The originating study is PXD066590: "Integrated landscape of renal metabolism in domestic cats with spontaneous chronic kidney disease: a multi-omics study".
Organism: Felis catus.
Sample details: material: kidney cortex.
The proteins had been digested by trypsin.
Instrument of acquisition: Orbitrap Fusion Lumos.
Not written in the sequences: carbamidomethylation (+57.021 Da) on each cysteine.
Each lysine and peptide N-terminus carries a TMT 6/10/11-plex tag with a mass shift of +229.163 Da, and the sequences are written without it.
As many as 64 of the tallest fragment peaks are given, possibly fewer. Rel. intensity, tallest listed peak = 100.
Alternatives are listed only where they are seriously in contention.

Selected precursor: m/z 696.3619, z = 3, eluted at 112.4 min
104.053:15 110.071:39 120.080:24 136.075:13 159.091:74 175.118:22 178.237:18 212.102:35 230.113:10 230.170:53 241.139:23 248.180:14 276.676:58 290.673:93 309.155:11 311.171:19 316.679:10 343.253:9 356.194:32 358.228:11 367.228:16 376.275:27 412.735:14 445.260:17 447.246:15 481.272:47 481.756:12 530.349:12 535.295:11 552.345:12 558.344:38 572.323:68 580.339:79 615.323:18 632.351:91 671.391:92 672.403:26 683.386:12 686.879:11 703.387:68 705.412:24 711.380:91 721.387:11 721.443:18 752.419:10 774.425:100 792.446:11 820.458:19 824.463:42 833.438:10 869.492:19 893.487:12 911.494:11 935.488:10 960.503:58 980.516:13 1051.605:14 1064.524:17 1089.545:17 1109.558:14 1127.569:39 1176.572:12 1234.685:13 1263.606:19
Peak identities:
* 175.118 = y(1) +R
* 535.295 = y(4) +NVF
* 632.351 = y(5) +P
* 316.679 = y(5)(2+)
* 703.387 = y(6) +A
* 774.425 = y(7) +A
* 960.503 = y(8) +W
* 1089.545 = y(9) +E
* 1176.572 = y(10) +S
* 1263.606 = y(11) +S
* 367.228 = b(1) +H
* 481.272 = b(2) +N
* 241.139 = b(2)(2+)
* 580.339 = b(3) +V
* 290.673 = b(3)(2+)
* 711.380 = b(4) +M
* 356.194 = b(4)(2+)
* 824.463 = b(5) +I
* 412.735 = b(5)(2+)
* 911.494 = b(6) +S
* 1127.569 = b(8) +SE
* 615.323 = y(5)-17
* 893.487 = b(6)-18
* 447.246 = b(6)-18(2+)
* 980.516 = b(7)-18
* 1109.558 = b(8)-18
* 552.345 = a(3)
* 683.386 = a(4)
* 212.102 = int(PN)
* 311.171 = int(PNV)
* 104.053 = immonium M
* 110.071 = immonium H
* 120.080 = immonium F
* 159.091 = immonium W
* 230.170 = whole tag
Assignment: HNVMISSEWAAPNVFR (firm, 99%)
Mods: only the fixed ones
Molecular formula: C91[13C]4H144N25[15N]O25S
Calculated monoisotopic mass: 2086.0621 Da
Mass error: +0.8 ppm
Bonds covered: 13 of 15
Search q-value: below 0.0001
Measured neutral mass: 2086.064 Da
Residues whose order the peaks leave open: N13-F15